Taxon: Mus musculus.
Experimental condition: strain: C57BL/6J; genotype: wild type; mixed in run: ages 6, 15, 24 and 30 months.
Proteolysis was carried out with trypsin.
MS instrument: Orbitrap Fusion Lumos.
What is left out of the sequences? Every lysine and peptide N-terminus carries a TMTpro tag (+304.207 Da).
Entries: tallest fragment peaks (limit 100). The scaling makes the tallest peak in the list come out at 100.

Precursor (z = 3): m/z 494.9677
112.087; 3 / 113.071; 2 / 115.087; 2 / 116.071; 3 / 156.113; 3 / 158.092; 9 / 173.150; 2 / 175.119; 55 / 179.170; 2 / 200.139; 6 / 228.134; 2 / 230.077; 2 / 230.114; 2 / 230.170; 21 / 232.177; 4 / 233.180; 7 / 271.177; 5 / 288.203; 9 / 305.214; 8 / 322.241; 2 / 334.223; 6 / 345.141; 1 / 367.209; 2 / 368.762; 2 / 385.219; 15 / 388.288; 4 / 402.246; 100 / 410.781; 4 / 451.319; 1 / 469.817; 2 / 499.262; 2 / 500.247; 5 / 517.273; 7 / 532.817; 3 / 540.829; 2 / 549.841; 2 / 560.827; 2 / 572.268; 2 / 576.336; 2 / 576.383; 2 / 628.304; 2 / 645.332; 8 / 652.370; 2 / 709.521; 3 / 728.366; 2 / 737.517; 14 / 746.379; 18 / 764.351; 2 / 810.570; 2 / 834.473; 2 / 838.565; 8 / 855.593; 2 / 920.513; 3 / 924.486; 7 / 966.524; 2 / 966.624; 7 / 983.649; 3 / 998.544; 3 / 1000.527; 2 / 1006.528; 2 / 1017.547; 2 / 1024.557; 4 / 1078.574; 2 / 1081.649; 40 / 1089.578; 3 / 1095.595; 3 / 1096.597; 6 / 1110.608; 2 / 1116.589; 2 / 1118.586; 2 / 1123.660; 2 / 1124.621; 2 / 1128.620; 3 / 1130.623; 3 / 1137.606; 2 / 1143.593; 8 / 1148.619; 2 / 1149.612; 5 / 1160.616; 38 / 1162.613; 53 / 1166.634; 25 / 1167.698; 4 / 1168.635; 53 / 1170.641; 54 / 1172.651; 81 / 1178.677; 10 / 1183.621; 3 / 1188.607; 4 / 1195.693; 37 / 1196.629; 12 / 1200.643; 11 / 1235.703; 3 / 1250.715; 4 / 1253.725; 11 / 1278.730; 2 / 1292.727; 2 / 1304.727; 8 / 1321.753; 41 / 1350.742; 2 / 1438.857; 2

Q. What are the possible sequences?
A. KTQDNIR
Certainty: 0.99

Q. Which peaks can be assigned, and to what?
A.
  175.12 y1
  288.20 y2
  402.25 y3
  517.27 y4
  645.33 y5
  746.38 y6
  737.52 b1
  838.57 b2
  966.62 b3
  1081.65 b4
  1195.69 b5
  158.09 y1-NH3
  271.18 y2-NH3
  385.22 y3-NH3
  499.26 y4-H2O
  500.25 y4-NH3
  628.30 y5-NH3
  728.37 y6-H2O
  410.78 b2-H2O(2+)
  532.82 b4-NH3(2+)
  1178.68 b5-NH3
  709.52 a1
  810.57 a2
  1167.70 a5
  345.14 int. TQD
  112.09 imm. R-NH3
  305.21 intact tag

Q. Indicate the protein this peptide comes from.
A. Acyl-coenzyme A synthetase ACSM2, mitochondrial (Acsm2, Q8K0L3), residues 433 to 439.